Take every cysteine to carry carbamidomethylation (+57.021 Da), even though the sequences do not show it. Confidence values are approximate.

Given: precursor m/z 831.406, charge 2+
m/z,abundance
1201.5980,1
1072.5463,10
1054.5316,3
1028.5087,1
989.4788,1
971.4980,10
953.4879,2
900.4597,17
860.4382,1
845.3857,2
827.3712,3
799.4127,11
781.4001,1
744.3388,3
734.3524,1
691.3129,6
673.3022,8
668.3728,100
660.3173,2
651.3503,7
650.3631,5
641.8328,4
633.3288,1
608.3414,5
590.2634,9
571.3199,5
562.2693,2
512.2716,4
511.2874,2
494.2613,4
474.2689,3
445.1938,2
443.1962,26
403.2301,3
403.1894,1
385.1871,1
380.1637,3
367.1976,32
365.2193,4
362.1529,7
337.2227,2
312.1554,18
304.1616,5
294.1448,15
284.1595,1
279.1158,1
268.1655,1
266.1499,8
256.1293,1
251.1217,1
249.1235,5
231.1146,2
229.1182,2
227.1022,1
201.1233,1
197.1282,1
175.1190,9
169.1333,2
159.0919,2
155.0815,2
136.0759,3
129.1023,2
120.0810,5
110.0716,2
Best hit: [Gln->pyro-Glu]-QTVMFTATMPPAVER
Estimated probability: 0.99
Modifications: cyclisation to pyroglutamate on the N-terminus
Molecular formula: C73H116N18O22S2
Calculated mass: 1660.7953 Da
Protein: Probable ATP-dependent RNA helicase DDX23 (DDX23, Q9BUQ8)
Location: 601-615
Observed mass: 1660.797 Da
Assignments:
668.37: y_6+
443.20: b_4+
312.16: b_3+
900.46: y_8+
294.14: b_3-H2O+
799.41: y_7+
1072.55: y_10+
971.50: y_9+
175.12: y_1+
590.26: b_5+
673.30: b_6-H2O+
266.15: internal PPA
651.35: y_6-NH3+
362.15: internal MFT-H2O
691.31: b_6+
120.08: immonium F
571.32: y_5+
650.36: y_6-H2O+
304.16: y_2+
249.12: internal FT
494.26: internal PPAVE
365.22: internal PPAV
380.16: internal MFT
744.34: b_7-H2O+
403.23: y_3+
1054.53: y_10-H2O+
474.27: y_4+
953.49: y_9-H2O+
231.11: internal VM
845.39: b_8-H2O+
562.27: a_5+
229.12: internal VE
284.16: a_3+
201.12: internal TV
268.17: internal PAV
251.12: internal MF-CO
1201.60: y_11-H2O+
781.40: y_7-H2O+
279.12: internal MF

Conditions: The sample was sourced from Homo sapiens. The protein sample was treated with trypsin for digestion. Fragmentation was done with HCD.